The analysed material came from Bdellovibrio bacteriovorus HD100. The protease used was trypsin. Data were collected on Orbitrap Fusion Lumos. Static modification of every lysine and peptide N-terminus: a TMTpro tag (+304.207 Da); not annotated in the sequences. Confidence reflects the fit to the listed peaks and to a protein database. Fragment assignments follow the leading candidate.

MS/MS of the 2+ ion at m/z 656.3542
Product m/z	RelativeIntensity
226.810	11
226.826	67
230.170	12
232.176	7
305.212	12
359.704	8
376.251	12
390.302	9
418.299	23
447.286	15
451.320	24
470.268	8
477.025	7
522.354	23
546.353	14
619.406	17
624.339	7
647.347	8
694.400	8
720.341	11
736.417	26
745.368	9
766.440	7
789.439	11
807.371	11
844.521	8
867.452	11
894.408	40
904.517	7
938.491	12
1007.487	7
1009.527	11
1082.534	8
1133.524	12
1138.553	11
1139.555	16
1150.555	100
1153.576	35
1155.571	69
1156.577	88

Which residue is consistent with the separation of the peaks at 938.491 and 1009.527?
The interval measures 71.036 and matches alanine (A), residue mass 71.037.

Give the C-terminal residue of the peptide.
That is arginine (R).

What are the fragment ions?
720.341 = y7+, 807.371 = y8+ +S, 894.408 = y9+ +S, 418.299 = b1+ +I, 736.417 = b5+, 867.452 = b6+ +M, 938.491 = b7+ +A, 1009.527 = b8+ +A, 390.302 = a1+, 647.347 = p-H2O++, 305.212 = cleaved tag

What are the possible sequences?
ISSSGMAAQR
Conf.: 0.99